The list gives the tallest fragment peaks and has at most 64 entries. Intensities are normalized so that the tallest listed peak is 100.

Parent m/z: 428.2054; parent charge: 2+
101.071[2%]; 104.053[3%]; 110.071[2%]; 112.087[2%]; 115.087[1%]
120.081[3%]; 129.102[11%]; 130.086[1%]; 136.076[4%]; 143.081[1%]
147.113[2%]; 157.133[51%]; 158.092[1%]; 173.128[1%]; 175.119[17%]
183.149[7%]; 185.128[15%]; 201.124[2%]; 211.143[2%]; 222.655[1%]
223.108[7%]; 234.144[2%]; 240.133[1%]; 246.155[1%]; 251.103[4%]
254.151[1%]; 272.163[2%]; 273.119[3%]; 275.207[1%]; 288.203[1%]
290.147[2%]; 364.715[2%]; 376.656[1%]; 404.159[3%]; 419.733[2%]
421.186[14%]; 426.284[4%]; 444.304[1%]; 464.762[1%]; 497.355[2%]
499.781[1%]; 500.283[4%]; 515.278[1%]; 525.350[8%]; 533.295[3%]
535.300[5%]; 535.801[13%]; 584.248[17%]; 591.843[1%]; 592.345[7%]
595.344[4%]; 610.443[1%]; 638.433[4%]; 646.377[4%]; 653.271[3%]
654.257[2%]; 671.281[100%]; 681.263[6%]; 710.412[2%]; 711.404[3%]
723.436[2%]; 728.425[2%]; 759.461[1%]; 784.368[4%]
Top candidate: ALSYMDR (very strong, 99%)
Modifications: none
Theoretical neutral mass: 854.3956 Da
Precursor mass error: +0.7 ppm
Matched intensity: 66%
Bonds covered: 6 of 6
Neutral mass: 854.396 Da
Stretches of unproven order: none
Fragment ions: y1 at 175.119, y2 at 290.147, y3 at 421.186, y4 at 584.248, y5 at 671.281, y6 at 784.368, b2 at 185.128, b3 at 272.163, y1-NH3 at 158.092, y2-NH3 at 273.119, y3-NH3 at 404.159, y5-H2O at 653.271, y5-NH3 at 654.257, b3-H2O at 254.151, a2 at 157.133, int LS-CO at 173.128, int LS at 201.124, int SY-CO at 223.108, int SY at 251.103, imm(M) at 104.053, imm(R-NH3) at 112.087, imm(Y) at 136.076
Probable second peptide in the scan: ARVVVLLEEKK (3+), giving y1 at 147.113, y2 at 275.207, b4 at 426.284, b5 at 525.350, y4 at 533.295, b6 at 638.433, y5 at 646.377, y6 at 759.461

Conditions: The sample was obtained from Akkermansia muciniphila ATCC BAA-835. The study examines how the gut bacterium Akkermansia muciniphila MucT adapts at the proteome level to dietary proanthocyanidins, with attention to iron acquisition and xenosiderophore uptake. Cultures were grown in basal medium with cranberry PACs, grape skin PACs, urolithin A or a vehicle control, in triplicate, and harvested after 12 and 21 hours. Conditions of this sample: strain: MucT (ATCC BAA-835); material: cells; medium: basal medium; treatment: vehicle control; time: 12 h. Protease: trypsin. Instrument used: Orbitrap Exploris 480. Fragmentation used: HCD.